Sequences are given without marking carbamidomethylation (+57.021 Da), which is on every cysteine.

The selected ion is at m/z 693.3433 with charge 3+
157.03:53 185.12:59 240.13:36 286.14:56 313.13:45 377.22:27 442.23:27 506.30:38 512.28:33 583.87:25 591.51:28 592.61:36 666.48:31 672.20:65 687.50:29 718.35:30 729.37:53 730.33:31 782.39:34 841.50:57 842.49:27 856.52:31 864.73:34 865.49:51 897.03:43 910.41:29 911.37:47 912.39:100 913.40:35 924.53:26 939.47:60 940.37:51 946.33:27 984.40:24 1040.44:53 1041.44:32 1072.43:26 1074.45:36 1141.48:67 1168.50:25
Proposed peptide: R(+10)PLEM(ox)EQQQAYR(+10)PEMK(+8)
Reliability: 0.99
Monoisotopic mass: 2077.0079 Da
Precursor error: +0.1 ppm
Share of listed intensity explained: 40%
Species: Homo sapiens
Peak annotations: 286.14 -> y2; 512.28 -> y4; 841.50 -> y6; 912.39 -> y7; 1040.44 -> y8; 1168.50 -> y9; 377.22 -> b3; 506.30 -> b4; 782.39 -> b6; 910.41 -> b7; 583.87 -> b9^2; 897.03 -> b14^2; 687.50 -> precursor-H2O^3; 842.49 -> y6 isotope; 913.40 -> y7 isotope; 1041.44 -> y8 isotope

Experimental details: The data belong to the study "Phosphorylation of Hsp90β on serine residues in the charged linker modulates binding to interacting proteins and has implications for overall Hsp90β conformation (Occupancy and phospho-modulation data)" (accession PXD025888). Sample species: Homo sapiens. Spectrometer: Orbitrap Fusion. Low-resolution MS/MS; allow 0.5 m/z on fragment masses.